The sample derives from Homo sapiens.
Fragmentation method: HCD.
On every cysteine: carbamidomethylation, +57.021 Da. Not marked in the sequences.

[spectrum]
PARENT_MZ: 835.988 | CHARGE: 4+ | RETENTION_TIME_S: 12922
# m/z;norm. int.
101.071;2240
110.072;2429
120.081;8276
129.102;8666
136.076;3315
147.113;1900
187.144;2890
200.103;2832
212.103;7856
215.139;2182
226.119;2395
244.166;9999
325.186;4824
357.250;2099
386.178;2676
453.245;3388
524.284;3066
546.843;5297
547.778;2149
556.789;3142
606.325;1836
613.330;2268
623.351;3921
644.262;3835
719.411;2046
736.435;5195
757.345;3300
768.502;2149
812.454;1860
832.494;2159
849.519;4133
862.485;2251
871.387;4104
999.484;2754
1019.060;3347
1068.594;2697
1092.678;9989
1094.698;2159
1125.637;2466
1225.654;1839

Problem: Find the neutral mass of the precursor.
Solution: 3339.923 Da [(m/z − 1.00728) × 4].

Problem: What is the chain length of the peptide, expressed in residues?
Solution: It has 31 residues.

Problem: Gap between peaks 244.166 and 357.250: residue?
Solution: Delta = 113.084; match: leucine or isoleucine (L/I) (residue mass 113.084).

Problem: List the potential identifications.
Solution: RNDEELNKLLGKVTIAQGGVLPNIQAVLLPK [99%]

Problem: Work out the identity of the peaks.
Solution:
147.113 → y1
244.166 → y2
357.250 → y3
768.502 → y7
1092.678 → y10
546.843 → y10²⁺
386.178 → b3
644.262 → b5
757.345 → b6
871.387 → b7
999.484 → b8
556.789 → b9²⁺
1225.654 → b10
613.330 → b10²⁺
862.485 → b15²⁺
1019.060 → b19²⁺
1068.594 → b20²⁺
129.102 → y1-H2O
547.778 → b9-H2O²⁺
187.144 → TI-CO internal
200.103 → AQ internal
212.103 → PN internal
215.139 → TI internal
325.186 → LPN internal
453.245 → PNIQ internal
524.284 → PNIQA internal
623.351 → PNIQAV internal
101.071 → imm(Q)

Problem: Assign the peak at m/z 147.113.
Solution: mz=147.113; ion=y1; description=the last residue (K), charge 1+

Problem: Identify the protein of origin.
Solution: Histone H2A type 1-D (H2AC7, P20671), residues 89 to 119; number of other genes with the same peptide: 6.

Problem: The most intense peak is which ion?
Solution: m/z 244.166 is assigned as y2, that is, the last 2 residues (PK), charge 1+.

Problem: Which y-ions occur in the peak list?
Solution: y1, y2, y3, y7 and y10.